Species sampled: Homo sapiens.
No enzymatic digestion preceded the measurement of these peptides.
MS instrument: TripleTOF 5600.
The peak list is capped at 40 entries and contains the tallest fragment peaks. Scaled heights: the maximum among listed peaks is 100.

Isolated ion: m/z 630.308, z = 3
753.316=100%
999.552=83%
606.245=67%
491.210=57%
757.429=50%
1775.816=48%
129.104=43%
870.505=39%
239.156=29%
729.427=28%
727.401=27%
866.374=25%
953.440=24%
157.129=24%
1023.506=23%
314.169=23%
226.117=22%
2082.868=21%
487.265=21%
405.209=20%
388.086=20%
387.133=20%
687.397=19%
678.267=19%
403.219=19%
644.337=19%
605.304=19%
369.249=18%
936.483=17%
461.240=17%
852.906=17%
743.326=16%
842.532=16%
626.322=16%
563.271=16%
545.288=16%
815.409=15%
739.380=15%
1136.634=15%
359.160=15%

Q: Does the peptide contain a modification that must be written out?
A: Nope.

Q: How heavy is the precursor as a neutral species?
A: It is 1887.902 Da, since (m/z − 1.00728) × 3 gives that value.

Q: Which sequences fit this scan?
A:
1. IAEFKEAFSLFDKDGDG: almost certain

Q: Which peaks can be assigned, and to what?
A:
| m/z | ion |
|---|---|
| 491.210 | y5 |
| 606.245 | y6 +D |
| 753.316 | y7 +F |
| 866.374 | y8 +L |
| 953.440 | y9 +S |
| 852.906 | y15(2+) |
| 1775.816 | y16 +A |
| 314.169 | b3 +IAE |
| 461.240 | b4 +F |
| 936.483 | b8 |
| 1023.506 | b9 +S |
| 1136.634 | b10 +L |
| 157.129 | a2 |
| 359.160 | int DKD |
| 405.209 | int EFK |

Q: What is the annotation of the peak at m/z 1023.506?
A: That's b9 at m/z 1023.506, in other words the first 9 residues (IAEFKEAFS), charge 1+.

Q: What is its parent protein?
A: Calmodulin-1 (CALM1, P0DP23), residues 10 to 26.

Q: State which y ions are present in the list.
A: y5, y6, y7, y8, y9, y15 and y16.

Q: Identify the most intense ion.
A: Assignment for m/z 753.316: y7, i.e. the last 7 residues (FDKDGDG), charge 1+.